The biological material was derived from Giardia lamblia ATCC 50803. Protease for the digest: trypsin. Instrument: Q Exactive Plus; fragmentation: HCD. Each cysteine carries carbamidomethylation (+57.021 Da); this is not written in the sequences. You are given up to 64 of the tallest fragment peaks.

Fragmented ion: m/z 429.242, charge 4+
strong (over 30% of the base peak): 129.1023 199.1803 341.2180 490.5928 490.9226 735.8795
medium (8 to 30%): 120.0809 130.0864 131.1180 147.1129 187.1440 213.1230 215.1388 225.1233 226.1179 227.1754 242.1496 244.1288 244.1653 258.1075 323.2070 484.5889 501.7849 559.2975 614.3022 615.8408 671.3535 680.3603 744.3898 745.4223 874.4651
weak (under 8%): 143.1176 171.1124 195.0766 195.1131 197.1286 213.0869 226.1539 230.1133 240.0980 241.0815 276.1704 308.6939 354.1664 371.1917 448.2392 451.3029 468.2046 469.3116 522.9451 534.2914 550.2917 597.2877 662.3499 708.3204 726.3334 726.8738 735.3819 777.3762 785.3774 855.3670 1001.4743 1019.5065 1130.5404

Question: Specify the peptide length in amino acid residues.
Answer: Its length is 14 residues.

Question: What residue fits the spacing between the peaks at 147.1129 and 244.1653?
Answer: The spacing of 97.0524 matches proline (P), whose residue mass is 97.0528.

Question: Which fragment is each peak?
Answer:
120.0809,imm(F)
129.1023,y1-18
130.0864,y1-17
147.1129,y1
171.1124,y3^2
195.1131,internal PP
199.1803,a2
226.1539,y2-18
227.1754,b2
230.1133,internal QE-28
240.0980,internal QE-18
242.1496,internal IQ
244.1288,internal DK
244.1653,y2
258.1075,internal QE
276.1704,internal FK
308.6939,y5^2
323.2070,y3-18
341.2180,y3
371.1917,internal IQE
451.3029,y4-18
469.3116,y4
501.7849,y8^2
534.2914,y13^3
550.2917,y9-18^2
559.2975,y9^2
615.8408,y10^2
671.3535,y11-18^2
680.3603,y11^2
735.3819,y12-18^2
735.8795,y12-17^2
744.3898,y12^2
745.4223,y6
874.4651,y7

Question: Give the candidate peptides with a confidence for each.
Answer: IIQEIDKEEFKPPK (confident, 99%)

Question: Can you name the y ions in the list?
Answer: y1, y2, y3, y4, y5, y6, y7, y8, y9, y10, y11, y12 and y13.

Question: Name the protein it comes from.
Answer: Elongation factor 1-alpha (GL50803_00112304, A8BVR3, Giardia intestinalis), residues 426 to 439.

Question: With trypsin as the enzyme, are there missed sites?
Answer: Yes; the enzyme missed 1, after K7.